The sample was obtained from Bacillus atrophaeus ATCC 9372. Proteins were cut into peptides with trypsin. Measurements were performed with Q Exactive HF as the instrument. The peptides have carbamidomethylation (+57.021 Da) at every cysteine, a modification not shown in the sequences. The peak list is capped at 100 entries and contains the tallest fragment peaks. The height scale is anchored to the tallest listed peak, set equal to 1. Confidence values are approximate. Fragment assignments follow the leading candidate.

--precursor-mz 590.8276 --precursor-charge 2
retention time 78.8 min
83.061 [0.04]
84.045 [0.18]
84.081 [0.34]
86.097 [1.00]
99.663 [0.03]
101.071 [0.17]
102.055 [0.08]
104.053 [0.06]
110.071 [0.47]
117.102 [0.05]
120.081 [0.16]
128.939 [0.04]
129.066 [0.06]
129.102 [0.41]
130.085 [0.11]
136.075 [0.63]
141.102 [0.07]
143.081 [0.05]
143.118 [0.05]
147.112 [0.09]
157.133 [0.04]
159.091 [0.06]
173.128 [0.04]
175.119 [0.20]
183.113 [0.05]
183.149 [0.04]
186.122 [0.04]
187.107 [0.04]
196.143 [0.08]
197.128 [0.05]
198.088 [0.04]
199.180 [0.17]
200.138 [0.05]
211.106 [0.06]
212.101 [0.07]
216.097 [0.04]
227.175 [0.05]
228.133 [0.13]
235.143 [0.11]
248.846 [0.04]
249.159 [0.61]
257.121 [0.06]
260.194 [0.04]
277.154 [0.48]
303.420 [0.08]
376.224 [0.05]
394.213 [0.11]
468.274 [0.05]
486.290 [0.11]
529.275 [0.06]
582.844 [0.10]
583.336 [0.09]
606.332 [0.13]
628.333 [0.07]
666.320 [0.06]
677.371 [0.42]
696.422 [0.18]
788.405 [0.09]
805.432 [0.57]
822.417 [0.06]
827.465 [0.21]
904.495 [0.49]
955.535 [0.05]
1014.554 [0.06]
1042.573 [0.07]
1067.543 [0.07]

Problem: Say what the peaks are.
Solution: y1 (175.119) | y5 (606.332) | y6 (677.371) | y7 (805.432) | y8 (904.495) | y9 (1067.543) | b2 (277.154) | b3 (376.224) | y7-NH3 (788.405) | a2 (249.159) | internal VQ-CO (200.138) | internal VQ (228.133) | internal ANA (257.121) | imm Q-NH3 (84.045) | imm L/I (86.097) | imm Q (101.071) | imm F (120.081) | imm Y (136.075)

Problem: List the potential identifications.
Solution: LYVQANAFVR
Probability: 99%

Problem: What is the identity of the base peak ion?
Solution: The peak at m/z 86.097 is assigned to imm L/I, which represents the immonium ion of leucine or isoleucine.